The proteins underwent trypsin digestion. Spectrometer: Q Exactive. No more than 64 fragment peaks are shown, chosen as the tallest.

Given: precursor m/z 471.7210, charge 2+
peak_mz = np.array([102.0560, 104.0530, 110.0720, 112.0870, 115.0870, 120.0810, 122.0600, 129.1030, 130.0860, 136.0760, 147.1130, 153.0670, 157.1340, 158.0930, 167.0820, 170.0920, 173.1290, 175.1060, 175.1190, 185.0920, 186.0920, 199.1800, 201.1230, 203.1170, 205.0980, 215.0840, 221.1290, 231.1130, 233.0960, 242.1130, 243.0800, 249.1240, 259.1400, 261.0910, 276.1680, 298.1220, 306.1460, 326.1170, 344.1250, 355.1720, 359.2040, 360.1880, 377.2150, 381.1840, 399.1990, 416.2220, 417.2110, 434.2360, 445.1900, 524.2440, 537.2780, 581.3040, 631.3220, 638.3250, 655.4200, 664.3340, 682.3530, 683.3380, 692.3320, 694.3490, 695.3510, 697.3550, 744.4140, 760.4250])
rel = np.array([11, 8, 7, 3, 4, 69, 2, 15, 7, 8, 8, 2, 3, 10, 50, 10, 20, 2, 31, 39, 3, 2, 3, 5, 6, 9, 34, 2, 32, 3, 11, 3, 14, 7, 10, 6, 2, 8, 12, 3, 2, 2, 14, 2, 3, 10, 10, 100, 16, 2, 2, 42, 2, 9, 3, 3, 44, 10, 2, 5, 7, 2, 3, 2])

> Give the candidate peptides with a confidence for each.
EMTFGTTR (99%)

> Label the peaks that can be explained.
175.1190 (y1); 276.1680 (y2); 377.2150 (y3); 434.2360 (y4); 581.3040 (y5); 682.3530 (y6); 261.0910 (b2); 158.0930 (y1-NH3); 259.1400 (y2-NH3); 359.2040 (y3-H2O); 360.1880 (y3-NH3); 416.2220 (y4-H2O); 417.2110 (y4-NH3); 243.0800 (b2-H2O); 344.1250 (b3-H2O); 102.0560 (a1); 233.0960 (a2); 205.0980 (internal FG); 221.1290 (internal TF-CO); 231.1130 (internal TF-H2O); 249.1240 (internal TF); 306.1460 (internal TFG); 104.0530 (immonium M); 112.0870 (immonium R-NH3); 120.0810 (immonium F)

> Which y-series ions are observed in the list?
y1, y2, y3, y4, y5 and y6.

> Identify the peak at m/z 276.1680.
You are looking at y2 at m/z 276.1680, which corresponds to the last 2 residues (TR), charge 1+.

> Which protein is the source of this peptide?
T-complex protein 1 subunit epsilon (NCU03980, Q7RXK1), residues 366 to 373.